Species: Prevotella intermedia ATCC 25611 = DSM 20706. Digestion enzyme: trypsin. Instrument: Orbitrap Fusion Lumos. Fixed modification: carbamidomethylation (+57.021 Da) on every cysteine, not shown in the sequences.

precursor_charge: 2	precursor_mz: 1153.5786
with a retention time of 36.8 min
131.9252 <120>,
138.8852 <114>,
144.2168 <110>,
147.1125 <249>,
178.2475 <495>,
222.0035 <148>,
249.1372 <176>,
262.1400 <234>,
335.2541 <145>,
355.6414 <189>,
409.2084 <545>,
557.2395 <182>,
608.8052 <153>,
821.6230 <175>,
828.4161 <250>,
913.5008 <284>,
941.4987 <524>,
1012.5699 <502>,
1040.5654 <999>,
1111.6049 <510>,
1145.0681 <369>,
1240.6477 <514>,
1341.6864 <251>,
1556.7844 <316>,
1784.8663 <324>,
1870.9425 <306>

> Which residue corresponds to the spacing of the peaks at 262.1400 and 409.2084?
A difference of 147.0684 is observed; it matches phenylalanine (F), residue mass 147.0684.

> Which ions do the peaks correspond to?
147.11 -> y1; 262.14 -> y2; 409.21 -> y3; 828.42 -> b8; 941.50 -> b9; 1040.57 -> b10; 1111.60 -> b11; 1240.65 -> b12; 1341.69 -> b13; 1556.78 -> b15; 1784.87 -> b17; 913.50 -> a9; 1012.57 -> a10; 1145.07 -> p-NH3^2

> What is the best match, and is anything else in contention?
RVGMAQNALVAETSQNNIFDK
Match confidence: secure, 99%